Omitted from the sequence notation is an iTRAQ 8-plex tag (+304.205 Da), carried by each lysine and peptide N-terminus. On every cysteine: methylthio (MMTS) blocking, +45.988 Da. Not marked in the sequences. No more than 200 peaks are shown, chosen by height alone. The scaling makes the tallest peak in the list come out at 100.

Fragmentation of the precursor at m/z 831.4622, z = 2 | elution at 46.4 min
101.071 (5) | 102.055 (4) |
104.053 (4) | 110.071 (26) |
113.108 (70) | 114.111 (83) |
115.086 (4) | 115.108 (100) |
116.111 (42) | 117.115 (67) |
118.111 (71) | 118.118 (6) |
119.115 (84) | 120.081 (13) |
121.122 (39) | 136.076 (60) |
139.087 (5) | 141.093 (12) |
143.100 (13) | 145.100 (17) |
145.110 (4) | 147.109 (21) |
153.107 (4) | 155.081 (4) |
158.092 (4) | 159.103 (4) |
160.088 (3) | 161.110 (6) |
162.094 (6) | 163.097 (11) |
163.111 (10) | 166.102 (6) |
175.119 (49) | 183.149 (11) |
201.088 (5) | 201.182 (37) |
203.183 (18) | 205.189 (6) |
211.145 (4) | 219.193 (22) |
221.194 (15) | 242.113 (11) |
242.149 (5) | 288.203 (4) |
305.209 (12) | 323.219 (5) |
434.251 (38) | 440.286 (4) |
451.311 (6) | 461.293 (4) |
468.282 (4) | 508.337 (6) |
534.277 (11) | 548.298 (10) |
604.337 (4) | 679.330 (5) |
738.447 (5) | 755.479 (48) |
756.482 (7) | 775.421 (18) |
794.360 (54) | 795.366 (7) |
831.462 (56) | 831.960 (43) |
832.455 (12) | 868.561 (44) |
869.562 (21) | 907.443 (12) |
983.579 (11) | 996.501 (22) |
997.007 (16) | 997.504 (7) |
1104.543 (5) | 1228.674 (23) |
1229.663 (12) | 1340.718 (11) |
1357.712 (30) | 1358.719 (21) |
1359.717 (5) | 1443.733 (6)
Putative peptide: ENMDIPGSILIR, 0.99
Precursor mass error: -1.6 ppm; Bonds covered: 7 of 11; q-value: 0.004; Measured neutral mass: 1660.910 Da; Residues whose order the peaks leave open: P6-L10
Peak labels:
mz,ion
175.119,y(1)
288.203,y(2)
755.479,y(7)
868.561,y(8)
983.579,y(9)
1228.674,y(11)
434.251,b(1)
548.298,b(2)
679.330,b(3)
794.360,b(4)
907.443,b(5)
158.092,y(1)-NH3
738.447,y(7)-NH3
1357.712,b(10)-NH3
831.462,p++
155.081,int PG
183.149,int IP-CO
211.145,int IP
242.113,int PGS
468.282,int PGSIL
102.055,imm E
104.053,imm M
113.108,tag reporter
114.111,tag reporter
115.108,tag reporter
116.111,tag reporter
117.115,tag reporter
118.111,tag reporter
118.118,tag reporter
119.115,tag reporter
121.122,tag reporter
756.482,y(7) isotope
795.366,b(4) isotope
831.960,p++ isotope
832.455,p++ 2nd isotope
869.562,y(8) isotope
1358.719,b(10)-NH3 isotope
1359.717,b(10)-NH3 2nd isotope

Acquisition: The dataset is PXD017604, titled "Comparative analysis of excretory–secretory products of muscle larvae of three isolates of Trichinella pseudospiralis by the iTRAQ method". The sample derives from Trichinella pseudospiralis. Conditions of this sample: material: excretory-secretory products of muscle larvae; time: muscle larva stage; isolates mixed: USA, Australia, Russia (2 channels each). The sample was digested using trypsin. Instrument used: Q Exactive.